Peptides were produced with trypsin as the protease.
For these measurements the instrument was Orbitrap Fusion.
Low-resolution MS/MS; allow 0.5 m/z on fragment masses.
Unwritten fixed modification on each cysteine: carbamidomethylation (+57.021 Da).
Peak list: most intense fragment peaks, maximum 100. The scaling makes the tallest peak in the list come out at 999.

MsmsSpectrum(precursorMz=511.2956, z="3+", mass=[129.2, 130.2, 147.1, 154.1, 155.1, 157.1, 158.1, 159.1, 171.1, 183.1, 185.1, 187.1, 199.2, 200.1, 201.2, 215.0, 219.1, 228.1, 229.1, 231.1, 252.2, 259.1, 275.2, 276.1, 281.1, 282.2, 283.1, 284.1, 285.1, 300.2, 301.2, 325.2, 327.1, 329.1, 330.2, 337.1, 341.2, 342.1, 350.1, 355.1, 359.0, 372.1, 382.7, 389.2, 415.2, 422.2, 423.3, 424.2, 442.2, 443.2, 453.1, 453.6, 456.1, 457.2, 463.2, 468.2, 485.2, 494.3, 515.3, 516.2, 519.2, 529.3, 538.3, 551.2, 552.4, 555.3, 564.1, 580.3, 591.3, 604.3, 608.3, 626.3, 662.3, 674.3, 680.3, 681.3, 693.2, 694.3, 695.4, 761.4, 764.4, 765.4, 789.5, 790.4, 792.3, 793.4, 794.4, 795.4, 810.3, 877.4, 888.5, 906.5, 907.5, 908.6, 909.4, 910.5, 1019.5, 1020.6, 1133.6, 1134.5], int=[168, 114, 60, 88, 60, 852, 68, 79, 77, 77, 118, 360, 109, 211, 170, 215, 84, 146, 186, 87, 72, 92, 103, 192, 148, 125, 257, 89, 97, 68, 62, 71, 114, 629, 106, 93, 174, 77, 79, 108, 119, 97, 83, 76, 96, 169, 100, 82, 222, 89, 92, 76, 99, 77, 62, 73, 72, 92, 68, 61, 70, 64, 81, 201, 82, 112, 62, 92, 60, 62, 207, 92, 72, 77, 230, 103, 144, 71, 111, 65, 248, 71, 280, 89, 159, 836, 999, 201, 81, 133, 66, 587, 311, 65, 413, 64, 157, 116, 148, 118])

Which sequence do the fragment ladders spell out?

With m/z 511.2956 and charge 3+, the precursor has a neutral mass of 1530.865 Da.

y fragments, read from the C-terminus, starting with one water and one proton (19.018):
y1 147.1: +128.1 = K/Q
y2 275.2: +128.1 = K/Q
y3 422.2: +147.0 = F
y4 551.2: +129.0 = E
y5 680.3: +129.1 = E
y6 793.4: +113.1 = L/I
y7 906.5: +113.1 = L/I
y8 1019.5: +113.0 = L/I
y9 1133.6: +114.1 = N
The gap from the last y ion to the whole peptide (MH+) is 398.3, which corresponds to a gap of unknown composition

The b series goes from the N-terminus, and its starting value is a proton (1.007):
b2 185.1: +184.1 = perhaps A + L/I, or P + S (order unknown)
b3 300.2: +115.1 = D
b? 626.3: +326.1 = a gap consistent with Y + Y

Given the precursor mass, the b ion at 300.2 and the y ion at 1133.6 break bonds that are 99.1 apart: V

Reading, N- to C-terminus: [184.1 Da]DVNLLLEEF(K/Q)(K/Q) (unresolved stretches are given as masses). Mass does not tell L from I, so L stands for either.

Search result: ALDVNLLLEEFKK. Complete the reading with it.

AL weighs 184.121, for the gap of 184.1.
The whole peptide comes to 1530.866 Da, against 1530.865 measured.

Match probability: 99%
Marked peaks:
ion	m/z
a2	157.1
y6	793.4
y7	906.5
y7 isotope	907.5
y5	680.3
y4	551.2
y4²⁺	276.1
y3	422.2
y8	1019.5
y9	1133.6
b12²⁺	693.2
y9 isotope	1134.5
b2	185.1
y8 isotope	1020.6
y5 isotope	681.3
y2	275.2
b6	626.3
y4 isotope	552.4
y11²⁺	674.3
y7²⁺	453.6
a5	485.2
y5-H2O	662.3
b3	300.2
y1	147.1